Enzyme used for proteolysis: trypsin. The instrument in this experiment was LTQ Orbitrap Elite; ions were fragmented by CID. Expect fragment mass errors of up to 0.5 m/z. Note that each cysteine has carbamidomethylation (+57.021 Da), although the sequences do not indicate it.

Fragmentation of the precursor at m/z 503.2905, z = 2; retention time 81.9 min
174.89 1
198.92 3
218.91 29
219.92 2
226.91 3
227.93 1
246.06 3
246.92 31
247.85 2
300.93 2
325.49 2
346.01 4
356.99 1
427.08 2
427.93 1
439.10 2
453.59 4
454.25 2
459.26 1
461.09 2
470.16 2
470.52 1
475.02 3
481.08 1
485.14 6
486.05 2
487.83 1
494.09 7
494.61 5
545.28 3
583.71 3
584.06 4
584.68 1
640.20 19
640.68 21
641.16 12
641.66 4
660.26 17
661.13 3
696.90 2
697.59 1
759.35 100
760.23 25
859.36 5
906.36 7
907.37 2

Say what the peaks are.
y2 (246.06); y4 (545.28); y5 (660.26); y6 (759.35); y7 (906.36); y7^2 (453.59); b2 (246.92); b3 (346.01); b4 (461.09); b7 (859.36); a2 (218.91); precursor-18^2 (494.09); y5+i (661.13); y7+i (907.37)

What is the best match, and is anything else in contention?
{"VFVDWLVK": "confident, 99%"}